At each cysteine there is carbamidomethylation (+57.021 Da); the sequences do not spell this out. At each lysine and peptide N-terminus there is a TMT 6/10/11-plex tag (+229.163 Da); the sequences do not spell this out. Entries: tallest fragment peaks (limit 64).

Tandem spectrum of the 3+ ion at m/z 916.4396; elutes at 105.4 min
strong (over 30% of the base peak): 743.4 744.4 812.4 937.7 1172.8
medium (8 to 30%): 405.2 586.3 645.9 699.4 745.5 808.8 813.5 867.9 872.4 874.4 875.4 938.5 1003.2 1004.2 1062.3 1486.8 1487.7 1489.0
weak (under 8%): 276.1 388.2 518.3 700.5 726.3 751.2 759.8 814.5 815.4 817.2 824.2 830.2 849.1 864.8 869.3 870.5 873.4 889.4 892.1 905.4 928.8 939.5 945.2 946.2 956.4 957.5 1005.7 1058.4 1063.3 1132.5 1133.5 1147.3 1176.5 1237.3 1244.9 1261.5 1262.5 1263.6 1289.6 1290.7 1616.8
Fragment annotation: y(2) +TR (276.1), y(3) +E (405.2), y(4) +I (518.3), y(6) +PQ (743.4), y(7) +M (874.4), y(9) +EE (1132.5), y(10) +E (1261.5), b(3) +ENL (586.3), b(4) +L (699.4), b(5) +I (812.4), b(6) +G (869.3), b(7) +S (956.4), b(11) (1486.8), b(12)^2+ +E (808.8), b(14)^2+ +EE (937.7), y(3)-NH3 (388.2), y(6)-NH3 (726.3), b(10)-H3PO4 (1289.6), b(13)-H3PO4^2+ (824.2), b(15)^2+ or y(8) (1003.2), b(4) iso1 (700.5), b(5) iso1 (813.5), y(7) iso1 (875.4), y(9) iso1 (1133.5)
Peptide call: ENLLIGSTS(+79.97)YVEEEMPQIETR 60%; or ENLLIGST(+79.97)SYVEEEMPQIETR 20%; or ENLLIGS(+79.97)TSYVEEEMPQIETR 15%
The site of the modification is ambiguous.
From protein: Protein ECT2 (ECT2, Q9H8V3) | Position in protein: 32-52 | Neutral mass: 2746.297 Da

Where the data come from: In terms of species, the sample is from Homo sapiens. Recorded for this sample: strain: HEK293T; material: cells; extract: phosphopeptide enrichment (Fe-NTA); fraction: 4. The digestion used trypsin. Acquisition details: instrument Orbitrap Fusion Lumos, fragmentation CID. Fragment masses are of low resolution, good to about 0.5 m/z.